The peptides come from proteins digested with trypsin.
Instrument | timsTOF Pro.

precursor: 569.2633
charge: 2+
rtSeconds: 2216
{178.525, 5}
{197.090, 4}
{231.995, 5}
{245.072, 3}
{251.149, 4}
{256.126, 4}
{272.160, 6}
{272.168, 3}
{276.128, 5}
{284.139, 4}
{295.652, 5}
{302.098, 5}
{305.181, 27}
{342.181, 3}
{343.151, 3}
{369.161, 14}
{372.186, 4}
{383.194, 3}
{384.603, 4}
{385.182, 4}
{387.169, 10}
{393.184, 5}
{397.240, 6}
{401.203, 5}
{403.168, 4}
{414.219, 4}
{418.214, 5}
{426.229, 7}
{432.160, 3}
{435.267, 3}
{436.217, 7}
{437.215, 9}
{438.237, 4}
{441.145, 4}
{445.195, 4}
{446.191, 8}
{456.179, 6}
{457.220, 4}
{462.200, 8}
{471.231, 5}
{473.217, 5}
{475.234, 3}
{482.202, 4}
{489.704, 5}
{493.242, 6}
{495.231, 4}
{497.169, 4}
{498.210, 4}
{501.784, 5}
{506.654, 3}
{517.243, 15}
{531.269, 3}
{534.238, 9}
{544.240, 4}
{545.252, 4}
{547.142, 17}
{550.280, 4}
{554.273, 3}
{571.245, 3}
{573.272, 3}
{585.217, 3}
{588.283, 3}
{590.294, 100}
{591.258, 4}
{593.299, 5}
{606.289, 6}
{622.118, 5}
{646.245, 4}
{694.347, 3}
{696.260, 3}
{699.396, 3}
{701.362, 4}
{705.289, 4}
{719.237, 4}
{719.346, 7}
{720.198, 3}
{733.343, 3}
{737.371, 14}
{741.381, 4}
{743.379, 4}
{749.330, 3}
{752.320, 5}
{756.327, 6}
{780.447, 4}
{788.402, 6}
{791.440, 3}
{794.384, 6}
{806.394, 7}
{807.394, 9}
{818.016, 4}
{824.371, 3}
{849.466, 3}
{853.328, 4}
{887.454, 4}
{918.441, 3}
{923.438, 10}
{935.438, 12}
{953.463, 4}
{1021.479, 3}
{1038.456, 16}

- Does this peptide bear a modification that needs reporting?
  No modifications to list.

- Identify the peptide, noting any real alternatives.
  VDEGFPGMTGK, probability 99%

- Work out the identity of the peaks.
  197.09 b2-H2O+; 295.65 y6++; 302.10 internal-DEG; 305.18 y3+; 387.17 internal-PGMT; 418.21 y4-H2O+; 436.22 y4+; 475.23 y5-H2O+; 493.24 y5+; 573.27 y6-NH3+; 590.29 y6+; 719.35 y7-H2O+; 737.37 y7+; 794.38 y8+; 923.44 y9+; 1038.46 y10+

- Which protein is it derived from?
  interstitial collagenase (MMP13, B5X4P7, Salmo salar), residues 422 to 432.

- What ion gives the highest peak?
  m/z 590.294 is assigned as y6+, that is, the last 6 residues (PGMTGK), charge 1+.